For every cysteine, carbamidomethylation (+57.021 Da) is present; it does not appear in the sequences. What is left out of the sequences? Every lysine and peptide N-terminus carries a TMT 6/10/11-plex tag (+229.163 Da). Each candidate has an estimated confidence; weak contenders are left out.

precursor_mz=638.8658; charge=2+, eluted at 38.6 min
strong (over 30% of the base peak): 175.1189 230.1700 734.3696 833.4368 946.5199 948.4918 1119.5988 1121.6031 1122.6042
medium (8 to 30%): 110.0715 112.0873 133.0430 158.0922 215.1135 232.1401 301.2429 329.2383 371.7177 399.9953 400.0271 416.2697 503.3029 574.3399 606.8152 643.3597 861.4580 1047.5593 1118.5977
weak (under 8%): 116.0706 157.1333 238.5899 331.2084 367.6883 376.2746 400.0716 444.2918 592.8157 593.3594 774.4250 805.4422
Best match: VSSACVLVGR - firm
Molecular formula: C51[13C]4H98N15[15N]O16S
Mass error: -0.1 ppm
Backbone bonds with an ion: 9 of 9
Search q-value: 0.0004
Order not fixed by the main ion series: none
Identified fragments: [(112.0873, "immonium R-NH3"), (133.0430, "immonium C(cam)"), (158.0922, "y1-NH3"), (175.1189, "y1"), (215.1135, "y2-NH3"), (230.1700, "whole tag"), (232.1401, "y2"), (301.2429, "a1"), (329.2383, "b1"), (331.2084, "y3"), (416.2697, "b2"), (444.2918, "y4"), (503.3029, "b3"), (574.3399, "b4"), (734.3696, "b5"), (774.4250, "y7"), (805.4422, "a6"), (833.4368, "b6"), (861.4580, "y8"), (946.5199, "b7"), (948.4918, "y9")]

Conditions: Sample source (organism): Rattus norvegicus. The digestion used trypsin. The peptide ions were fragmented by HCD; the mass spectrometer was Q Exactive.